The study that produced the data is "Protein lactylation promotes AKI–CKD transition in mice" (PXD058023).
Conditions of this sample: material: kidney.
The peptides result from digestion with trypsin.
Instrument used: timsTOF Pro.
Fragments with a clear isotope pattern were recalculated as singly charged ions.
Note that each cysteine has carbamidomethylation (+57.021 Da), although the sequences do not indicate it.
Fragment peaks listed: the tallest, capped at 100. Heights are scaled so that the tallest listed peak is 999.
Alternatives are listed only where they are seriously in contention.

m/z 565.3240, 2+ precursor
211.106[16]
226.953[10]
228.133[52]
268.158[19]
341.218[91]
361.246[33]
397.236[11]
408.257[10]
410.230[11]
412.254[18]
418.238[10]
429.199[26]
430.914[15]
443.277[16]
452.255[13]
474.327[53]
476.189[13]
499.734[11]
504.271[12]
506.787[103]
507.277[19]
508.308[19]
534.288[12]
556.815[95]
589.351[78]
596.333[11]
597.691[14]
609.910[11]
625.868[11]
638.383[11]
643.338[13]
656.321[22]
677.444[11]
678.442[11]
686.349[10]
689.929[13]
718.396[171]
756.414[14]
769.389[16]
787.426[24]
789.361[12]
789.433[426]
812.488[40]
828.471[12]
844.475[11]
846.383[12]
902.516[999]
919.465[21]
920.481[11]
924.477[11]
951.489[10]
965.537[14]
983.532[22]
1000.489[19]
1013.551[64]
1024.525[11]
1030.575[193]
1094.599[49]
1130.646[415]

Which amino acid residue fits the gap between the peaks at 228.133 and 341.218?
Here the gap is 113.085, a match for leucine or isoleucine (L/I) with its residue mass of 113.084.

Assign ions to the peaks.
b2-NH3 (211.11), b2 (228.13), b3 (341.22), y2 (361.25), b4 (412.25), internal LAED (429.20), y3 (474.33), y8-H2O++ (506.79), y8-NH3++ (507.28), prec-NH3++ (556.82), y4 (589.35), b6 (656.32), y5 (718.40), y6 (789.43), y7 (902.52), b8 (983.53), y8-NH3 (1013.55), y8 (1030.58)

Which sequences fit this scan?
{"VQLAEDLK(+86.04)K": "probable"}

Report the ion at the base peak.
m/z 902.516 is y7: the last 7 residues (LAEDLKK), charge 1+.